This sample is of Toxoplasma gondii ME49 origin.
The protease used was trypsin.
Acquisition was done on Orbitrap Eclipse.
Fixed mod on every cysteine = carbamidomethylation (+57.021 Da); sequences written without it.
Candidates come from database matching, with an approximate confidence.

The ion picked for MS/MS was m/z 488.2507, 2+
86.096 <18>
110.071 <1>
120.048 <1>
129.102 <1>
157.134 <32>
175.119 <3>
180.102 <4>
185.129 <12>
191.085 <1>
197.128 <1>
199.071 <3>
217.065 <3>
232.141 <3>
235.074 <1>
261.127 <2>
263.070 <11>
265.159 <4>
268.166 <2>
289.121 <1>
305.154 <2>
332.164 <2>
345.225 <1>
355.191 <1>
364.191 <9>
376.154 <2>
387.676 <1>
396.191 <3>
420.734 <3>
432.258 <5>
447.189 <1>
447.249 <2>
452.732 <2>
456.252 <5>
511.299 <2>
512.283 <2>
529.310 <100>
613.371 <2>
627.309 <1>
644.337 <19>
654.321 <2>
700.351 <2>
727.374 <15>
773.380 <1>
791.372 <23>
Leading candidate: ALM[Oxidation]DPSLGR, very high
Precursor error: +1.4 ppm
Intensity explained: 91%
Taxon: Toxoplasma gondii
Order taken from the database: none
Fragment matches: imm L/I = 86.096, a2 = 157.134, y1 = 175.119, b2 = 185.129, y2 = 232.141, M[Oxidation]D-CO internal = 235.074, LM[Oxidation] internal = 261.127, M[Oxidation]D internal = 263.070, y5(2+) = 265.159, b3-CH4SO = 268.166, b3 = 332.164, y3 = 345.225, y7-CH4SO(2+) = 364.191, LM[Oxidation]D internal = 376.154, y7-NH3(2+) = 387.676, y7(2+) = 396.191, y8-CH4SO(2+) = 420.734, y4 = 432.258, b4 = 447.189, y8(2+) = 452.732, prec-CH4SO(2+) = 456.252, y5-H2O = 511.299, y5-NH3 = 512.283, y5 = 529.310, y6-NH3 = 627.309, y6 = 644.337, y7-CH4SO = 727.374, y7 = 791.372